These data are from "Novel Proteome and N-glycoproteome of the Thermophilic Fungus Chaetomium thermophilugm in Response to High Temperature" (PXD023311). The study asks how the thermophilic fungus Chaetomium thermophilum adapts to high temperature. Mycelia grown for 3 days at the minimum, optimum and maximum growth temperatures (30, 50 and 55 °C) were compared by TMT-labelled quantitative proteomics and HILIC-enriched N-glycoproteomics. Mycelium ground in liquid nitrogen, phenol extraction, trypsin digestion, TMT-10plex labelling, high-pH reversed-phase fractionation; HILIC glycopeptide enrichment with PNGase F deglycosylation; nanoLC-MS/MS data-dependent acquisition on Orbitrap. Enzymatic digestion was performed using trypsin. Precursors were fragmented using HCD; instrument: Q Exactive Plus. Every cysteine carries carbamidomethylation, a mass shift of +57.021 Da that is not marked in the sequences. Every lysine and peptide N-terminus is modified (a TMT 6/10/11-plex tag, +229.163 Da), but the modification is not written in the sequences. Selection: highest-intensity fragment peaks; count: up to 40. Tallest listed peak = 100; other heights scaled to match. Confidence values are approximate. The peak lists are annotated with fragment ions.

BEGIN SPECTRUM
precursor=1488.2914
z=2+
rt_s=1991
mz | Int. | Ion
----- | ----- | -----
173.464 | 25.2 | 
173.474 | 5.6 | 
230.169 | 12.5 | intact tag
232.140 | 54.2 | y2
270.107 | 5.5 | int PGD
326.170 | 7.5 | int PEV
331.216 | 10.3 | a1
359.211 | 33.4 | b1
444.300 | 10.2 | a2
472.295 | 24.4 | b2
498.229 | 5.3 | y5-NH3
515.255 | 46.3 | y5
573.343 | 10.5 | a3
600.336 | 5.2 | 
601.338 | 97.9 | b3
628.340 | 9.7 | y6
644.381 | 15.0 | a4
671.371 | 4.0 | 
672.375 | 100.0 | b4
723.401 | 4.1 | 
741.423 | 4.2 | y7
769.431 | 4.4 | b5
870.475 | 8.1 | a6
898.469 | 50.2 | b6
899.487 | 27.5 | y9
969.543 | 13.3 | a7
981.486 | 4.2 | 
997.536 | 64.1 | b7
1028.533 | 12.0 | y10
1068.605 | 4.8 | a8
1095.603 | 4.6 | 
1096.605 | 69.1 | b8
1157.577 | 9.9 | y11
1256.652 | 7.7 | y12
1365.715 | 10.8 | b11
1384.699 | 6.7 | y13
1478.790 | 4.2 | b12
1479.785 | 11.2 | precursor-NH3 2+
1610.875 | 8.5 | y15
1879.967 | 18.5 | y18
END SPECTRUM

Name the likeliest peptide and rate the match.
EIEAPEVVPGDILQVEEGTIIPADGR
Match confidence: 99%
Other candidates: none close

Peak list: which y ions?
y2, y5, y6, y7, y9, y10, y11, y12, y13, y15 and y18.